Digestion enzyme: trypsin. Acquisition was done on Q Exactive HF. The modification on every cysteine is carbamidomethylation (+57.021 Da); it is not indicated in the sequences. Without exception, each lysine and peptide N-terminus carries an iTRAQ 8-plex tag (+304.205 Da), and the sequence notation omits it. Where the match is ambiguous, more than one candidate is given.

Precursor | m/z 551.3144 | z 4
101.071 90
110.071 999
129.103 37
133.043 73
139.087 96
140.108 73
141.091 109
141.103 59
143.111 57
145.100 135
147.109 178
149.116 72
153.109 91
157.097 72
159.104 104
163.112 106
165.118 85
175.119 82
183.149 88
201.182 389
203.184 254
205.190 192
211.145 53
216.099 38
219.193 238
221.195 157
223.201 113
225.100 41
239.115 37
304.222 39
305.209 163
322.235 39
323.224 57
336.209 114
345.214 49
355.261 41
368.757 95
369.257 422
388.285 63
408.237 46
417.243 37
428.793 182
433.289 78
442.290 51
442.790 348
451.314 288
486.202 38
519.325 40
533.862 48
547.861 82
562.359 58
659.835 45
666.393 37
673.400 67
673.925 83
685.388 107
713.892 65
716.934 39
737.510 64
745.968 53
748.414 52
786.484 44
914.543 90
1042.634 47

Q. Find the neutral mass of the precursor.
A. Neutral mass = 4 × (m/z − 1.00728) = 2201.228 Da.

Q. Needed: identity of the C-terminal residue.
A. Lysine [K].

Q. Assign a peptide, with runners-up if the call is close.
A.
1. KFPLCDGSHTK (confidence 0.99)

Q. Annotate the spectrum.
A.
110.071  Imm-H
133.043  Imm-C(cam)
305.209  tag ion
336.209  y3-H2O²⁺
345.214  y3²⁺
369.257  b1²⁺
408.237  y5-H2O²⁺
417.243  y5²⁺
442.790  b2²⁺
451.314  y1
486.202  internal PLCD
547.861  b4²⁺
659.835  y9²⁺
685.388  b6²⁺
713.892  b7²⁺
737.510  b1
748.414  b8-H2O²⁺

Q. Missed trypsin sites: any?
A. Number missed: 1, directly after K1.